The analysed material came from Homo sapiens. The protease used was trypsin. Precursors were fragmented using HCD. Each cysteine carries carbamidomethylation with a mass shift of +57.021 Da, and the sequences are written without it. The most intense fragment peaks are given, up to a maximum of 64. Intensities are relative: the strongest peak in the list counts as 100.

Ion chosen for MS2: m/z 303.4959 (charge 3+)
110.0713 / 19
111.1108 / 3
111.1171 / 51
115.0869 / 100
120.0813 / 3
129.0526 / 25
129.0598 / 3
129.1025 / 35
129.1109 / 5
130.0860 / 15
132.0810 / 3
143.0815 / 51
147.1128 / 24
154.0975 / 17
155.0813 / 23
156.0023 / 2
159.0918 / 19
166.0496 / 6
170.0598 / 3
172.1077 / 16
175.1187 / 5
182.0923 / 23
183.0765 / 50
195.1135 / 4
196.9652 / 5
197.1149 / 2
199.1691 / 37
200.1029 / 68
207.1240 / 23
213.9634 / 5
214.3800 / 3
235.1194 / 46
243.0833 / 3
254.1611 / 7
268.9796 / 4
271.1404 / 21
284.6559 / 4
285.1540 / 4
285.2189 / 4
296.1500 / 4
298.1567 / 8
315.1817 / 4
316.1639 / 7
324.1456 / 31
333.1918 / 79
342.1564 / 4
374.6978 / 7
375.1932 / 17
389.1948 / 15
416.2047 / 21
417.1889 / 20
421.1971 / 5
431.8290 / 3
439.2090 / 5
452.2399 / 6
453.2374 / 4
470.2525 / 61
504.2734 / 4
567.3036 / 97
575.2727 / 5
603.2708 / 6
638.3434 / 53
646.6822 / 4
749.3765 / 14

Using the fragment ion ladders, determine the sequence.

Given a precursor m/z of 303.4959 and a charge of 3+, the neutral mass equals 907.466 Da.

y series | from C-terminus | start H2O + H+ (19.018):
y1 147.1128: +128.0950 = K
y2 333.1918: +186.0790 = W
y3 470.2525: +137.0607 = H
y4 567.3036: +97.0511 = P
y5 638.3434: +71.0398 = A
Subtract the last y ion from the whole peptide (MH+): 270.13 = perhaps N + R (order unknown)

From the N-terminus, the b series, with one proton (1.007) as its origin:
b2 143.0815: +142.0742 = a gap consistent with A + A
b3 271.1404: +128.0589 = Q

These singly charged ions give only part of the sequence: [142.0742 Da]QAPHWK.

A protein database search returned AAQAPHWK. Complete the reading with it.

- AA: calculated 142.074, observed 142.0742
Peptide mass: 907.466 Da (calculated).

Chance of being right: 0.99
Ions assigned: [(115.0869, "a2"), (567.3036, "y4"), (333.1918, "y2"), (200.1029, "int AQ"), (470.2525, "y3"), (638.3434, "y5"), (143.0815, "b2"), (235.1194, "int PH"), (129.1025, "y1-H2O"), (324.1456, "int HW"), (147.1128, "y1"), (207.1240, "int PH-CO"), (271.1404, "b3"), (110.0713, "Imm-H"), (159.0918, "Imm-W"), (375.1932, "y6-NH3(2+)"), (172.1077, "int AQ-CO"), (130.0860, "y1-NH3"), (749.3765, "y6-NH3"), (316.1639, "y2-NH3"), (452.2399, "y3-H2O"), (421.1971, "int PHW"), (296.1500, "int HW-CO"), (315.1817, "y2-H2O")]